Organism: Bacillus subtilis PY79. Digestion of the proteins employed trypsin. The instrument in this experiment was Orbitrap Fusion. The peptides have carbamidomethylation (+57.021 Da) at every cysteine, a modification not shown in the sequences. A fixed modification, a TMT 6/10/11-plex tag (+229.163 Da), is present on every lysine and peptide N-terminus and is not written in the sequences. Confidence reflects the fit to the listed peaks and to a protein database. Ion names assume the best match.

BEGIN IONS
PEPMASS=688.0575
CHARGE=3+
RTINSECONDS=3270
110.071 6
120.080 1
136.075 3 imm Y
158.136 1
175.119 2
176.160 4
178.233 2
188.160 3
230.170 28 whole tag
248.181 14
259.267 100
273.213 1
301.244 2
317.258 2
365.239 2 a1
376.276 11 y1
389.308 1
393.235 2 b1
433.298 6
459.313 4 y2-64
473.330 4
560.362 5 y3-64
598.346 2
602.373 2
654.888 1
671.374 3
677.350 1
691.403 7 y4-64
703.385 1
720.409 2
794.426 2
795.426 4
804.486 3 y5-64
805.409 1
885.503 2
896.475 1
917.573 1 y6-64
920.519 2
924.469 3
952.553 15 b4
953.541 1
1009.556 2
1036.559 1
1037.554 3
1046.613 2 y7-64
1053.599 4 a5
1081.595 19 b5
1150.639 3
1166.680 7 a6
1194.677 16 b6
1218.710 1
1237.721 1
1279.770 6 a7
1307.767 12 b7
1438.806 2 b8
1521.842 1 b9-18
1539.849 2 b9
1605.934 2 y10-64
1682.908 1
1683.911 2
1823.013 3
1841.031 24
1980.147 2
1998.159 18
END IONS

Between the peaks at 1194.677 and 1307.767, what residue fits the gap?
The gap comes to 113.090. The residue that fits is leucine or isoleucine (L/I), residue mass 113.084.

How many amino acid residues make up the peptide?
It contains 11 residues.

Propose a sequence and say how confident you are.
YSKDELIMTM[Oxidation]K
Confidence: 98%

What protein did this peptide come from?
Putative sugar lactone lactonase YvrE (yvrE, O34940), residues 61 to 71.